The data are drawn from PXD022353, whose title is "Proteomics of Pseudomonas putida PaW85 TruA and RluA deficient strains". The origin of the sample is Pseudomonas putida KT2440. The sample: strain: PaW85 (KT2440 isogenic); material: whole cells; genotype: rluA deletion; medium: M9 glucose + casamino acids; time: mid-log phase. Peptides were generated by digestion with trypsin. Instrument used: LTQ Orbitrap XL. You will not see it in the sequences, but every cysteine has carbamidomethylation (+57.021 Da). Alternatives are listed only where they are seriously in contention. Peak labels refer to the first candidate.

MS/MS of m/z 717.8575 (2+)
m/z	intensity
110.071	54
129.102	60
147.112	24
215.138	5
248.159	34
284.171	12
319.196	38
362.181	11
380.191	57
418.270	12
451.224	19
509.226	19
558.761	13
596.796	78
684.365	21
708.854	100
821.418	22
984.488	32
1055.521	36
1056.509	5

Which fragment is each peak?
147.112: y1 +K, 248.159: y2 +T, 319.196: y3 +A, 418.270: y4 +V, 684.365: y6 +HE, 821.418: y7 +H, 984.488: y8 +Y, 1055.521: y9 +A, 596.796: y10^2 +H, 380.191: b3 +ELH, 451.224: b4 +A, 509.226: b8^2, 558.761: b9^2 +V, 129.102: y1-18, 362.181: b3-18, 215.138: a2, 708.854: parent-18^2, 110.071: immonium H

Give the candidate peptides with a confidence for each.
- ELHAYHHEVATK (0.99)

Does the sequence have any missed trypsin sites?
No site was missed.